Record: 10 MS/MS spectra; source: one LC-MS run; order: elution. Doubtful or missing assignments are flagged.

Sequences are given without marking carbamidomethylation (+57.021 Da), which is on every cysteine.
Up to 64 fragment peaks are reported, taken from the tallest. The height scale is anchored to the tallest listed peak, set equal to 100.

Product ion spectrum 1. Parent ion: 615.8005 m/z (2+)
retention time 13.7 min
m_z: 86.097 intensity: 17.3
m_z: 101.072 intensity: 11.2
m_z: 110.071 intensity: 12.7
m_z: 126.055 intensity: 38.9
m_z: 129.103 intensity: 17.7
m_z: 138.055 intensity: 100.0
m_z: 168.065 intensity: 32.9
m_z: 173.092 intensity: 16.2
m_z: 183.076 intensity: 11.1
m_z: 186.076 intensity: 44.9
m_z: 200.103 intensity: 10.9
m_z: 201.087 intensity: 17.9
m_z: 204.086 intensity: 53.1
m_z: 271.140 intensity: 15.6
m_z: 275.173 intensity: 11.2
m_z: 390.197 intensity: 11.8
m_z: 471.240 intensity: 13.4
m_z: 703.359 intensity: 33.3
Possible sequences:
  EAAQQALEDQK (strong, 90%)
PTMs: none | Error: -1.9 ppm | Intensity explained: 38% | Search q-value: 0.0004
Marked peaks: 275.173 -> y2 | 390.197 -> y3 | 703.359 -> y6 | 201.087 -> b2 | 129.103 -> y1-H2O | 471.240 -> y8-H2O^2 | 183.076 -> b2-H2O | 173.092 -> a2 | 271.140 -> internal-AAQ | 86.097 -> immonium L/I | 101.072 -> immonium Q

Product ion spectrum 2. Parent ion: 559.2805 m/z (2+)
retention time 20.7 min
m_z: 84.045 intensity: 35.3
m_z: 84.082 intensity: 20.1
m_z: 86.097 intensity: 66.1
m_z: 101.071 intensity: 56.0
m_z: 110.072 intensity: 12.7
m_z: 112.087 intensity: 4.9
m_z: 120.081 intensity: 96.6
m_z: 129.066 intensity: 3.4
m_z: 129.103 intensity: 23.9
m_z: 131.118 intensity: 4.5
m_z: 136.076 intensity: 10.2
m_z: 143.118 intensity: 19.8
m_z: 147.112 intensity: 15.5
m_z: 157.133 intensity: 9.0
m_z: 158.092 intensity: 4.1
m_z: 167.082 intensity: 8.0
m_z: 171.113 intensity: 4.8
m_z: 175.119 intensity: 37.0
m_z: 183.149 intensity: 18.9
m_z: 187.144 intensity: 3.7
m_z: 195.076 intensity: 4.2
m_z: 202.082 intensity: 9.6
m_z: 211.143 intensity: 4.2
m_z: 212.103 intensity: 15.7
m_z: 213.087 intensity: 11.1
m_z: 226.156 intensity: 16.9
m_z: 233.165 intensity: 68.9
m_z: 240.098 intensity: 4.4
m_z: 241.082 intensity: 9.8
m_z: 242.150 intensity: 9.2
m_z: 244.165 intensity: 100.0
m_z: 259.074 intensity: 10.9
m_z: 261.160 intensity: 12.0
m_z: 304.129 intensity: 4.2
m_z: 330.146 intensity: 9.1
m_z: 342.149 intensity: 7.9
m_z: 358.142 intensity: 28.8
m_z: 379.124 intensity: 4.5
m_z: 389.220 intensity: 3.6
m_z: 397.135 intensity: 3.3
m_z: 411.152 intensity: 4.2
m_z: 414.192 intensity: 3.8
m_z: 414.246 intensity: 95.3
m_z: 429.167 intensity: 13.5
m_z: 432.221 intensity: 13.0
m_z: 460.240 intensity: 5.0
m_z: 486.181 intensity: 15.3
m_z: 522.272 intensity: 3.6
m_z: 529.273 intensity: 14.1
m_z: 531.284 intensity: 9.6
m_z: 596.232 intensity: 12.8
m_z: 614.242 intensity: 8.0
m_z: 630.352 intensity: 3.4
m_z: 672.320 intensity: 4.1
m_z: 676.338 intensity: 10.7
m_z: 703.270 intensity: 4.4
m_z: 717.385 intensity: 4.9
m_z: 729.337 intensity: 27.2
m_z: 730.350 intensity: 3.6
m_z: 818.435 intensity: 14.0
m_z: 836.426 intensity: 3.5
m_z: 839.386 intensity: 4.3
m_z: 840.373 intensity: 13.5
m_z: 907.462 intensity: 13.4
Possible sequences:
  FLQGPDTDPK (very strong, 99%)
PTMs: none | Error: +1.2 ppm | Intensity explained: 52% | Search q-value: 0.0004
Marked peaks: 147.112 -> y1 | 244.165 -> y2 | 460.240 -> y4 | 672.320 -> y6 | 729.337 -> y7 | 261.160 -> b2 | 389.220 -> b3 | 129.103 -> y1-H2O | 226.156 -> y2-H2O | 839.386 -> y8-H2O | 840.373 -> y8-NH3 | 233.165 -> a2 | 84.045 -> immonium Q-NH3 | 84.082 -> immonium K-NH3 | 86.097 -> immonium L/I | 101.071 -> immonium Q | 120.081 -> immonium F

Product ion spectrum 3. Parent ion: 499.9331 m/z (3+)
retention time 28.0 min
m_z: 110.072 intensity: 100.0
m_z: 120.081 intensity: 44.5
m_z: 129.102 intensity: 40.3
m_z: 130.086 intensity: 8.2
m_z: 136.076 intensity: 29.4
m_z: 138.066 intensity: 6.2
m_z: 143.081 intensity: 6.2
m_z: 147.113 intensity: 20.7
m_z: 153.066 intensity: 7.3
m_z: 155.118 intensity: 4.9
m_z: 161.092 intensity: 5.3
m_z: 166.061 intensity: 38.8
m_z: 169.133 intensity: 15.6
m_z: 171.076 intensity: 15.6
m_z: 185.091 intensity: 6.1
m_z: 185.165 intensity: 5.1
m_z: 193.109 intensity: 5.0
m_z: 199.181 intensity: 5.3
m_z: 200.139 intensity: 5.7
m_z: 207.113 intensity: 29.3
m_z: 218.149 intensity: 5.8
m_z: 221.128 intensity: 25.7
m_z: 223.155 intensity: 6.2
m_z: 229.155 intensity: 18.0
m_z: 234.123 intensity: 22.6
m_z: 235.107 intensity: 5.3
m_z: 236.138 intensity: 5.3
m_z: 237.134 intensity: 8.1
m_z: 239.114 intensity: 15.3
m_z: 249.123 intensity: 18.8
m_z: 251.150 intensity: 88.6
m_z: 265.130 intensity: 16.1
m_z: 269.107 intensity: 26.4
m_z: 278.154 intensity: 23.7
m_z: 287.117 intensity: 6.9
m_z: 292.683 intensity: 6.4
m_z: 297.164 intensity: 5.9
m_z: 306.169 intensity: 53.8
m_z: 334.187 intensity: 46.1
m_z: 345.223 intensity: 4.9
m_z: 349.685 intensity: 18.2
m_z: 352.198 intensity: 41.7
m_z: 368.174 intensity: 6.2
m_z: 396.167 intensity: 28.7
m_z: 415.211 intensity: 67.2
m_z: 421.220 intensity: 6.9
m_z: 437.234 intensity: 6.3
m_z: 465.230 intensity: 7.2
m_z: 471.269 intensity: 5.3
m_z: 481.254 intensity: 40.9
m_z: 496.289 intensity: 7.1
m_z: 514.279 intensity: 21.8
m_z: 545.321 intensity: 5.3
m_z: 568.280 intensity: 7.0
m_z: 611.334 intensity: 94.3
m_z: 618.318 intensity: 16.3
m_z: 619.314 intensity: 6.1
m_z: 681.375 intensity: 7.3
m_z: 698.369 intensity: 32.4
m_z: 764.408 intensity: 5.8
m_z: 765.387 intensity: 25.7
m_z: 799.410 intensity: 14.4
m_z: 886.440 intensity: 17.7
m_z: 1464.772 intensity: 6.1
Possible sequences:
  IHTFISTSPVHMK (very strong, 99%)
PTMs: none | Error: -2.3 ppm | Intensity explained: 70% | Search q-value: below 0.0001
Marked peaks: 147.113 -> y1 | 278.154 -> y2 | 415.211 -> y3 | 514.279 -> y4 | 611.334 -> y5 | 306.169 -> y5^2 | 698.369 -> y6 | 349.685 -> y6^2 | 799.410 -> y7 | 886.440 -> y8 | 251.150 -> b2 | 352.198 -> b3 | 129.102 -> y1-H2O | 130.086 -> y1-NH3 | 334.187 -> b3-H2O | 481.254 -> b4-H2O | 681.375 -> b6-H2O | 223.155 -> a2 | 185.091 -> internal-SP | 221.128 -> internal-TF-CO | 237.134 -> internal-VH | 239.114 -> internal-HT | 249.123 -> internal-TF | 269.107 -> internal-HM | 368.174 -> internal-VHM | 421.220 -> internal-SPVH | 465.230 -> internal-PVHM | 110.072 -> immonium H | 120.081 -> immonium F

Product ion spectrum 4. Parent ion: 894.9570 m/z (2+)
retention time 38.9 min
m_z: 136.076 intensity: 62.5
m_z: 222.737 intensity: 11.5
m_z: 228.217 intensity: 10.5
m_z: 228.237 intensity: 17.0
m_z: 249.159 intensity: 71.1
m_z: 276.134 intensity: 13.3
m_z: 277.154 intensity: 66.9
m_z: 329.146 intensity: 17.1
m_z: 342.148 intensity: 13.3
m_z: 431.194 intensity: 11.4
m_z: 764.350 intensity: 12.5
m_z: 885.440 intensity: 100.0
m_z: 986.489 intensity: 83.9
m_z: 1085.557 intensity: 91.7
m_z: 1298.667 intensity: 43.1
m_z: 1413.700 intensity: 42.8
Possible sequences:
  LYVDGGVVTPENGEALR (strong, 90%)
PTMs: none | Error: -3.3 ppm | Intensity explained: 87% | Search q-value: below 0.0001
Marked peaks: 885.440 -> y8 | 986.489 -> y9 | 1085.557 -> y10 | 1298.667 -> y13 | 1413.700 -> y14 | 277.154 -> b2 | 249.159 -> a2 | 329.146 -> internal-VDGG | 136.076 -> immonium Y

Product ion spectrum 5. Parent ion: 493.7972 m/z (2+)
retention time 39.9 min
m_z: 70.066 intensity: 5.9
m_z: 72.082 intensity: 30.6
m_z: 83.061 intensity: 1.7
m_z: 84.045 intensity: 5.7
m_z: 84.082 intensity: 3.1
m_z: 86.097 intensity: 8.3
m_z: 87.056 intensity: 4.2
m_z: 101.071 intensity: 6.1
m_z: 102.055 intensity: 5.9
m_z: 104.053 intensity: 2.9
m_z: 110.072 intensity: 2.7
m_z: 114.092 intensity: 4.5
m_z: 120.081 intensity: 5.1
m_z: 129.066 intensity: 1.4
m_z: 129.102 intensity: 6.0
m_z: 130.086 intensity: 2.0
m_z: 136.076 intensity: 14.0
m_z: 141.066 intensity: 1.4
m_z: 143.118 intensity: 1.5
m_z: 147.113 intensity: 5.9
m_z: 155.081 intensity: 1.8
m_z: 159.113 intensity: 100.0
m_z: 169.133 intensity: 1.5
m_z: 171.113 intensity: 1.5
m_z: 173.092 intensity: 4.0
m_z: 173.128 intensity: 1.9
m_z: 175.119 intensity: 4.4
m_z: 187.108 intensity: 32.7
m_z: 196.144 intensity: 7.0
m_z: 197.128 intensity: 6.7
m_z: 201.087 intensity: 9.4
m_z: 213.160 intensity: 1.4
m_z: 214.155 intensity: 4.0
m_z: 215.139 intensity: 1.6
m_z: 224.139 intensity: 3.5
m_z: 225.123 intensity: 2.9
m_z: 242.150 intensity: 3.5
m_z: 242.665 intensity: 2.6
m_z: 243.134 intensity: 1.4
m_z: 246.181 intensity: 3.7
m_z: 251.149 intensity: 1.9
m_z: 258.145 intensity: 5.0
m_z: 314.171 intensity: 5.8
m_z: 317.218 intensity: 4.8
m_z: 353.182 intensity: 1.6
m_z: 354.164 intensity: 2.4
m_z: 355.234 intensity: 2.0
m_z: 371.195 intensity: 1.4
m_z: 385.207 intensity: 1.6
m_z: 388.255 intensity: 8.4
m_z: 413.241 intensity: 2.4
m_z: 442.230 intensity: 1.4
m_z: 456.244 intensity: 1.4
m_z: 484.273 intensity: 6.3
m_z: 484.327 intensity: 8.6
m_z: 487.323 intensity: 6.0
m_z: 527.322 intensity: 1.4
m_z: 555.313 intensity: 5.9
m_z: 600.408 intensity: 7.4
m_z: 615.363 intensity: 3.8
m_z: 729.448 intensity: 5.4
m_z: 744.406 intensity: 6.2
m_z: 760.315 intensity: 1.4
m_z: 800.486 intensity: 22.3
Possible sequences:
  SVAELVAAVK (very strong, 99%)
PTMs: none | Error: -1.0 ppm | Intensity explained: 70% | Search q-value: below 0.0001
Marked peaks: 147.113 -> y1 | 246.181 -> y2 | 317.218 -> y3 | 388.255 -> y4 | 487.323 -> y5 | 600.408 -> y6 | 729.448 -> y7 | 800.486 -> y8 | 187.108 -> b2 | 258.145 -> b3 | 129.102 -> y1-H2O | 130.086 -> y1-NH3 | 159.113 -> a2 | 143.118 -> internal-VA-CO | 171.113 -> internal-VA | 173.092 -> internal-AE-CO | 201.087 -> internal-AE | 213.160 -> internal-LV | 215.139 -> internal-EL-CO | 225.123 -> internal-EL-H2O | 242.150 -> internal-VAA | 243.134 -> internal-EL | 314.171 -> internal-AEL | 355.234 -> internal-LVAA | 413.241 -> internal-VAEL | 72.082 -> immonium V | 84.045 -> immonium E-H2O | 84.082 -> immonium K-NH3 | 86.097 -> immonium L/I | 102.055 -> immonium E

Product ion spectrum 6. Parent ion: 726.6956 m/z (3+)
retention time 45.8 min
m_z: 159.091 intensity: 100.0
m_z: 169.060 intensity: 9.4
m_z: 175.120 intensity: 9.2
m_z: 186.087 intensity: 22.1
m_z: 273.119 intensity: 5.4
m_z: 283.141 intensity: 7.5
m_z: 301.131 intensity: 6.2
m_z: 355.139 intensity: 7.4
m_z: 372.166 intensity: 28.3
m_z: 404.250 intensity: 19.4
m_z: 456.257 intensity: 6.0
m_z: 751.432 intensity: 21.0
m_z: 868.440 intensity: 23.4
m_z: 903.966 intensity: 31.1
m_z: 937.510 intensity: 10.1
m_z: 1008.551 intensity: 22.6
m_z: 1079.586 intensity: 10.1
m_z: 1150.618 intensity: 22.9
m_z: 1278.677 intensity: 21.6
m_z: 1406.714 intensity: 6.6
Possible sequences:
  ANWAGSGQQGAAAAWFSIKEK (very strong, 99%)
PTMs: none | Error: -0.2 ppm | Intensity explained: 93% | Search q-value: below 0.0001
Marked peaks: 404.250 -> y3 | 751.432 -> y6 | 937.510 -> y7 | 1008.551 -> y8 | 1079.586 -> y9 | 1150.618 -> y10 | 1278.677 -> y12 | 868.440 -> y17^2 | 903.966 -> y18^2 | 186.087 -> b2 | 372.166 -> b3 | 169.060 -> b2-NH3 | 355.139 -> b3-NH3 | 273.119 -> internal-SGQ | 301.131 -> internal-NW | 159.091 -> immonium W

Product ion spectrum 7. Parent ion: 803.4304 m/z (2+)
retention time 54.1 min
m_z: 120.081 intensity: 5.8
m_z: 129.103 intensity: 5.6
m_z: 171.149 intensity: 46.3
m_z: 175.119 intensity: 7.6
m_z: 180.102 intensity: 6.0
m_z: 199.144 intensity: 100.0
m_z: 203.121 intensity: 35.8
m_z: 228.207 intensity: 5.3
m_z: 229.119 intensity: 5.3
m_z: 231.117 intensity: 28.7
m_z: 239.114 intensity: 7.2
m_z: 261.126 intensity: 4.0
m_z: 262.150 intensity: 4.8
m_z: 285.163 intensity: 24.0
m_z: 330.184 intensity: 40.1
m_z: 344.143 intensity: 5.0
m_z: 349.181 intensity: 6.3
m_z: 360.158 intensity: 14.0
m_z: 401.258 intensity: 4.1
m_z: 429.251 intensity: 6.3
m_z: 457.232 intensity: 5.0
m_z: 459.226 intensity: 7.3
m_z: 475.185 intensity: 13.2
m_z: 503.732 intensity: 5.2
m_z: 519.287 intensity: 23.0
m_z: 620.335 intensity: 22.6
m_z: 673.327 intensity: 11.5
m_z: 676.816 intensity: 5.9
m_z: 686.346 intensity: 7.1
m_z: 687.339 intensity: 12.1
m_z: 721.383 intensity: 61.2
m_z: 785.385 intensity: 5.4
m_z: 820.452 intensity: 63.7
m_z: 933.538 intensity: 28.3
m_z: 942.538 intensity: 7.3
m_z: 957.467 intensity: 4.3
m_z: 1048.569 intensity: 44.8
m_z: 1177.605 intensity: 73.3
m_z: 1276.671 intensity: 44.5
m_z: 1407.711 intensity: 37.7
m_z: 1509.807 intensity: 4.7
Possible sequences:
  VVMVEDIVTTGLSSR (very strong, 99%)
PTMs: none | Error: +1.2 ppm | Intensity explained: 87% | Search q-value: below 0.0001
Marked peaks: 175.119 -> y1 | 262.150 -> y2 | 349.181 -> y3 | 519.287 -> y5 | 620.335 -> y6 | 721.383 -> y7 | 820.452 -> y8 | 933.538 -> y9 | 1048.569 -> y10 | 1177.605 -> y11 | 1276.671 -> y12 | 1407.711 -> y13 | 199.144 -> b2 | 330.184 -> b3 | 429.251 -> b4 | 673.327 -> b6 | 171.149 -> a2 | 401.258 -> a4 | 203.121 -> internal-VM-CO | 229.119 -> internal-VE | 231.117 -> internal-VM | 344.143 -> internal-VED | 360.158 -> internal-MVE | 457.232 -> internal-VEDI | 459.226 -> internal-VMVE | 475.185 -> internal-MVED

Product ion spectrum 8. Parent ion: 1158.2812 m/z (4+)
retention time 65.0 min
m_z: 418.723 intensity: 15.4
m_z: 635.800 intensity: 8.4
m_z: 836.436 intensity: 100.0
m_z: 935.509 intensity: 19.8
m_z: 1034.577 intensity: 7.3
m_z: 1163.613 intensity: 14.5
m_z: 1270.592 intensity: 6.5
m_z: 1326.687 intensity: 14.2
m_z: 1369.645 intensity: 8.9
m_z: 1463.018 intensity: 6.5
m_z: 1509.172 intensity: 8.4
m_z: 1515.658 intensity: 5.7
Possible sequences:
  NMPNETVDRLTEDVGGFNNASTWDDFTNYYEVVPANHLER (weak, 60%)
  none of these (weak, 40%)
Marked peaks: 836.436 -> y7 | 418.723 -> y7^2 | 935.509 -> y8 | 1034.577 -> y9 | 1163.613 -> y10 | 1326.687 -> y11 | 1515.658 -> b13

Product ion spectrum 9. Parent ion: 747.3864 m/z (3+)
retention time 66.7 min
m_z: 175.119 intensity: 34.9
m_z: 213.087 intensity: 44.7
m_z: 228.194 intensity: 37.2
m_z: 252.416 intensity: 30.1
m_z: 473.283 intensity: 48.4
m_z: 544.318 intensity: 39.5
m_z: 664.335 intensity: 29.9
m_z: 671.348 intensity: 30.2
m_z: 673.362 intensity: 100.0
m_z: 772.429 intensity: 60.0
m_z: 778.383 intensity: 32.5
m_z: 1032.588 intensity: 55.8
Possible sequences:
  HVEGQLNPDAFFLVEAGALGR (strong, 90%)
PTMs: none | Error: -0.5 ppm | Intensity explained: 82% | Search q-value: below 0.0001
Marked peaks: 175.119 -> y1 | 473.283 -> y5 | 544.318 -> y6 | 673.362 -> y7 | 772.429 -> y8 | 1032.588 -> y10 | 664.335 -> b6 | 778.383 -> b7 | 213.087 -> internal-PD

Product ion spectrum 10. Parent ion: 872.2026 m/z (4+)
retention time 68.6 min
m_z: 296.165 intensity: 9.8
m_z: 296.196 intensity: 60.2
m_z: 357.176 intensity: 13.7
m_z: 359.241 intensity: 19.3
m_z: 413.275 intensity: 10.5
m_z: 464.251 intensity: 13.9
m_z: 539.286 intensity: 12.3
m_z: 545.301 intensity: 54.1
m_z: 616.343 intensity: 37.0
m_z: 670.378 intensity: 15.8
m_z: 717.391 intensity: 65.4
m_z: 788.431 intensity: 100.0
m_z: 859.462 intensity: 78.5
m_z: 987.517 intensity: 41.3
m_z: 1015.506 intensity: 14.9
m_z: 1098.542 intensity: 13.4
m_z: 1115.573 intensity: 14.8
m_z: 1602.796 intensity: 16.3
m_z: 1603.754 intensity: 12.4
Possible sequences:
  ITVVADAPPTPAEFKTFEDLEVQQAATAADLAR (strong, 90%)
PTMs: none | Error: +2.5 ppm | Intensity explained: 92% | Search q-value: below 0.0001
Marked peaks: 359.241 -> y3 | 545.301 -> y5 | 616.343 -> y6 | 717.391 -> y7 | 788.431 -> y8 | 859.462 -> y9 | 987.517 -> y10 | 1115.573 -> y11 | 413.275 -> b4 | 670.378 -> b7 | 1015.506 -> b19^2 | 1098.542 -> y11-NH3 | 296.196 -> b3-H2O | 357.176 -> internal-EVQ | 464.251 -> internal-PPTPA

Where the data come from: This one is from Caulobacter vibrioides. Conditions of this sample: strain: NA1000 derivative; material: cells; extract: anti-FLAG co-immunoprecipitation after formaldehyde crosslinking. The proteins underwent trypsin digestion. Instrument: Q Exactive Plus; fragmentation: HCD.